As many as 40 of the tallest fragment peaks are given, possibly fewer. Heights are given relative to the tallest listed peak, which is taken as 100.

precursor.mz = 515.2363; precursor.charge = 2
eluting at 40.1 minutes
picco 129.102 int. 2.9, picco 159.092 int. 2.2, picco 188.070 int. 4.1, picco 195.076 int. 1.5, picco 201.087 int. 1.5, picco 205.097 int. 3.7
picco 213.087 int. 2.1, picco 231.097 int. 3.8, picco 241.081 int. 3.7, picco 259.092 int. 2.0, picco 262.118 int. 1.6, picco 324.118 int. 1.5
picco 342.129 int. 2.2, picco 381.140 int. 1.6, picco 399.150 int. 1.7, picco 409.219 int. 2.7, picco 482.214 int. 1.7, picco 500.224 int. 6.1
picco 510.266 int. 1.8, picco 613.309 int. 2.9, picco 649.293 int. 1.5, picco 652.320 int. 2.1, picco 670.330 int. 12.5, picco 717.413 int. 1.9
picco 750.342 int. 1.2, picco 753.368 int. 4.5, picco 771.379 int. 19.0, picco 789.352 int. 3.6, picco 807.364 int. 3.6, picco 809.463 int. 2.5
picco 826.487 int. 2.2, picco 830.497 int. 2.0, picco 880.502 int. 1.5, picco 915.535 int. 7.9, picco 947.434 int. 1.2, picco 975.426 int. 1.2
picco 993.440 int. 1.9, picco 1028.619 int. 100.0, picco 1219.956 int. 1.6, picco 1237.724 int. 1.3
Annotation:
y7 771.379
y6 670.330
y4 500.224
y7-H2O 753.368
a2 231.097
b2-H2O 241.081
y1 205.097
b8-H2O 807.364
y5 613.309
int(TGLH) 409.219
b3-H2O 342.129
Imm-W 159.092
y6-H2O 652.320
b2 259.092
y4-H2O 482.214
b4-H2O 399.150
y2 262.118
b6-H2O 649.293
b7-H2O 750.342
Shortlist:
- EETGLHTGW | high
Molecular formula: C45H64N12O16; Monoisotopic mass: 1028.4563 Da; Error: +1.7 ppm; Share of listed intensity explained: 35%; Backbone bonds with an ion: 6 of 8; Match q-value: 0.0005; Source protein: Sarcosine dehydrogenase, mitochondrial (SARDH, Q9UL12); Organism: Homo sapiens; Neutral mass: 1028.458 Da

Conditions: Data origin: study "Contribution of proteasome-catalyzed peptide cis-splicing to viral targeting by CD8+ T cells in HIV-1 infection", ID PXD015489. The sample was obtained from Homo sapiens. Sample conditions: strain: C8166; material: T cell line cells; treatment: uninfected; extract: HLA class I-bound peptides (W6/32 immunoprecipitation). The peptides were not produced by a protease digestion step. Run on Orbitrap Fusion Lumos.